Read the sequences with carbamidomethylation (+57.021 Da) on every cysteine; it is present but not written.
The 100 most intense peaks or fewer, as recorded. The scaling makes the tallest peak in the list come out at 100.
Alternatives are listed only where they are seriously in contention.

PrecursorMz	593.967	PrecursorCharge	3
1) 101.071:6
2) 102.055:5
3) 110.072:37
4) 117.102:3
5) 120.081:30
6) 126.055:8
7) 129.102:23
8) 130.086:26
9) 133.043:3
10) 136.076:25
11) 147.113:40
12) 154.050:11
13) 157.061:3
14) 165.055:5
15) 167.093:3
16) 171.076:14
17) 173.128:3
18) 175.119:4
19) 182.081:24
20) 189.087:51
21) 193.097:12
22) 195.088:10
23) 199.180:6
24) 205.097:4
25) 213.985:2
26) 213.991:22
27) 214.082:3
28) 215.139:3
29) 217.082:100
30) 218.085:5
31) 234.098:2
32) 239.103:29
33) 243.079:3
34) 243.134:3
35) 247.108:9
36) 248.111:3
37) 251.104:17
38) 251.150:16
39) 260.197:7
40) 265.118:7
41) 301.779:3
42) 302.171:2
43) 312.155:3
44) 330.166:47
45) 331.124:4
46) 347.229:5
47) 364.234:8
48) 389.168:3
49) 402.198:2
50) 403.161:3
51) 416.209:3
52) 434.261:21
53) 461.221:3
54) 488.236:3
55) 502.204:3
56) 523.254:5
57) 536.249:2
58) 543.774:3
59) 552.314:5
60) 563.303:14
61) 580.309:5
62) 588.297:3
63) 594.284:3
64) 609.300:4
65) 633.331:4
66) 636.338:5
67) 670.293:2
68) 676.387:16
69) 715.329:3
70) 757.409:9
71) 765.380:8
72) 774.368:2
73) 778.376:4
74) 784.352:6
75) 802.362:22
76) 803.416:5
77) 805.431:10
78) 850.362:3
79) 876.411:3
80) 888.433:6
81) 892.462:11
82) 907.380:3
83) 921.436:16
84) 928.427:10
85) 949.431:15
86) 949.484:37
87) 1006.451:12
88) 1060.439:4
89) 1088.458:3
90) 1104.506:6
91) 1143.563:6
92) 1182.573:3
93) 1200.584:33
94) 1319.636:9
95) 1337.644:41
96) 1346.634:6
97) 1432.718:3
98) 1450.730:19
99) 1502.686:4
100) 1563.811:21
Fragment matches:
102.055  Imm-E
110.072  Imm-H
129.102  y1-H2O+
130.086  y1-NH3+
147.113  y1+
167.093  internal-HG-CO
189.087  a2+
195.088  internal-HG
215.139  internal-EL-CO
217.082  b2+
218.085  b2+ M+1
243.134  internal-EL
251.150  internal-LH
260.197  y2+
302.171  a3+
312.155  b3-H2O+
330.166  b3+
347.229  y3+
364.234  internal-LLH
389.168  internal-HGGH
416.209  b8++
434.261  y4+
488.236  b10++
543.774  y10++
552.314  a5+
563.303  y5+
580.309  b5+
588.297  p-NH3+++
609.300  b12++
676.387  y6+
805.431  y7+
888.433  b9+
892.462  y8+
949.484  y9+
1104.506  b11+
1143.563  y11+
1182.573  y12-H2O+
1200.584  y12+
1319.636  y13-H2O+
1337.644  y13+
1346.634  b13+
1432.718  y14-H2O+
1450.730  y14+
1502.686  b15-H2O+
1563.811  y15+
Top hit: SELLHGGHGSELESSIK
Confidence in the match: near certain, 99%
Modified residues: none; Share of listed intensity explained: 62%; Bond coverage: 15 of 16; Order not shown by the fragments: S1-E2

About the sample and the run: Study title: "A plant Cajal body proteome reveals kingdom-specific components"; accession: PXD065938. The sample comes from Nicotiana benthamiana. The sample: material: leaf; extract: streptavidin-enriched biotinylated proteins; treatment: biotin labelling; method: Q Exactive HF, top7; pooled peak list. Digestion of the proteins employed trypsin. Multiply charged fragments may be listed at their singly charged m/z, since the data were charge-deconvoluted.